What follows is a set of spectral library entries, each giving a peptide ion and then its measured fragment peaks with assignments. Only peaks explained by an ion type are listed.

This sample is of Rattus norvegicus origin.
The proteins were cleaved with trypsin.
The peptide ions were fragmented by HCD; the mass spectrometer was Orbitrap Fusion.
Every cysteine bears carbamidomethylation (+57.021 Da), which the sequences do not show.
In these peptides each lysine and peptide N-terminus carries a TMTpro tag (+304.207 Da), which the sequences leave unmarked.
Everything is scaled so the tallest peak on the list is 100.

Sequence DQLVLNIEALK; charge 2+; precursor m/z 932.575
	200.139, 3.8 "LN-CO internal"
	228.135, 6.0 "LN internal"
	305.215, 21.9 "intact tag"
	341.219, 4.6 "QLV internal"
	420.242, 100.0 "b1"
	451.320, 85.0 "y1"
	520.305, 10.5 "a2"
	548.301, 68.0 "b2"
	564.405, 33.9 "y2"
	633.389, 33.1 "a3"
	635.443, 24.4 "y3"
	661.385, 91.0 "b3"
	732.458, 24.1 "a4"
	760.453, 83.5 "b4"
	764.485, 24.1 "y4"
	873.536, 27.6 "b5"
	877.568, 6.6 "y5"
	959.584, 5.2 "a6"
	987.580, 37.5 "b6"
	991.610, 14.3 "y6"
	1100.661, 12.0 "b7"
	1104.694, 13.9 "y7"
	1203.760, 4.9 "y8"
	1229.703, 14.4 "b8"
	1300.737, 11.3 "b9"
Assignment confidence: confident, 99%

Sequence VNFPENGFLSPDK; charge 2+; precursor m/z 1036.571
	120.081, 8.5 "immonium F"
	199.108, 3.2 "PE-CO internal"
	227.103, 7.6 "PE internal"
	305.215, 51.2 "intact tag"
	319.141, 4.1 "NGF internal"
	341.145, 7.0 "PEN internal"
	376.288, 53.0 "a1"
	398.167, 7.3 "PENG internal"
	404.283, 83.8 "b1"
	451.320, 96.1 "y1"
	490.331, 13.1 "a2"
	518.326, 100.0 "b2"
	545.236, 5.0 "PENGF internal"
	566.347, 11.6 "y2"
	637.400, 59.5 "a3"
	645.389, 2.8 "y3-H2O"
	663.400, 90.7 "y3"
	665.395, 63.7 "b3"
	732.421, 2.9 "y4-H2O"
	750.432, 47.6 "y4"
	762.448, 2.9 "b4"
	863.519, 9.4 "y5"
	891.490, 6.3 "b5"
	1005.535, 7.1 "b6"
	1010.584, 4.1 "y6"
	1045.531, 2.5 "b7-NH3"
	1062.554, 9.7 "b7"
	1067.608, 6.3 "y7"
	1181.632, 9.1 "a8"
	1192.599, 2.5 "b8-NH3"
	1209.622, 9.5 "b8"
	1322.703, 3.7 "b9"
	1391.724, 2.4 "b10-H2O"
	1407.745, 9.5 "y10"
Assignment confidence: confident, 99%

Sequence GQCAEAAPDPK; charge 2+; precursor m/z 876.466
	272.124, 1.2 "AEA internal"
	305.214, 12.3 "intact tag"
	334.241, 1.1 "a1"
	362.236, 8.0 "b1"
	451.320, 15.8 "y1"
	462.299, 3.0 "a2"
	490.294, 9.4 "b2"
	530.362, 2.3 "y2-H2O"
	548.373, 100.0 "y2"
	622.330, 2.9 "a3"
	650.324, 8.3 "b3"
	663.398, 1.2 "y3"
	693.368, 5.0 "a4"
	721.361, 7.3 "b4"
	760.452, 9.5 "y4"
	822.409, 2.8 "a5"
	831.490, 1.9 "y5"
	850.404, 16.4 "b5"
	902.522, 1.4 "y6"
	921.442, 15.7 "b6"
	992.478, 11.0 "b7"
	993.482, 13.3 "b7+i"
	1204.555, 3.9 "b9"
Assignment confidence: confident, 99%

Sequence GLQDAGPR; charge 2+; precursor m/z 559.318
	155.082, 1.7 "GP internal"
	157.108, 1.3 "y1-H2O"
	158.092, 4.3 "y1-NH3"
	175.119, 12.3 "y1"
	244.093, 1.2 "QD internal"
	255.145, 19.4 "y2-NH3"
	272.172, 10.5 "y2"
	305.214, 2.5 "intact tag"
	312.166, 7.9 "y3-NH3"
	329.193, 5.6 "y3"
	357.177, 1.0 "LQD internal"
	362.236, 7.1 "b1"
	382.220, 1.3 "y4-H2O"
	383.204, 9.5 "y4-NH3"
	400.230, 100.0 "y4"
	447.324, 2.6 "a2"
	475.320, 7.4 "b2"
	498.231, 2.3 "y5-NH3"
	515.257, 2.4 "y5"
	603.378, 4.3 "b3"
	718.406, 18.3 "b4"
	789.442, 2.5 "b5"
	846.467, 2.8 "b6"
Assignment confidence: confident, 99%

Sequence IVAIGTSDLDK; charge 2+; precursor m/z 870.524
	305.215, 54.7 "intact tag"
	390.304, 50.6 "a1"
	418.299, 100.0 "b1"
	451.320, 75.6 "y1"
	489.372, 5.5 "a2"
	517.367, 56.2 "b2"
	560.409, 2.9 "a3"
	566.347, 15.7 "y2"
	588.404, 60.4 "b3"
	673.494, 4.1 "a4"
	679.431, 19.5 "y3"
	701.489, 20.0 "b4"
	758.509, 6.1 "b5"
	794.459, 5.5 "y4"
	859.555, 3.4 "b6"
	881.487, 4.5 "y5"
	982.539, 2.9 "y6"
	1021.550, 3.5 "y7-H2O"
	1039.561, 18.9 "y7"
	1061.615, 8.8 "b8"
	1152.641, 5.0 "y8"
	1223.683, 3.4 "y9"
	1289.725, 3.1 "b10"
	1322.744, 6.4 "y10"
Assignment confidence: confident, 99%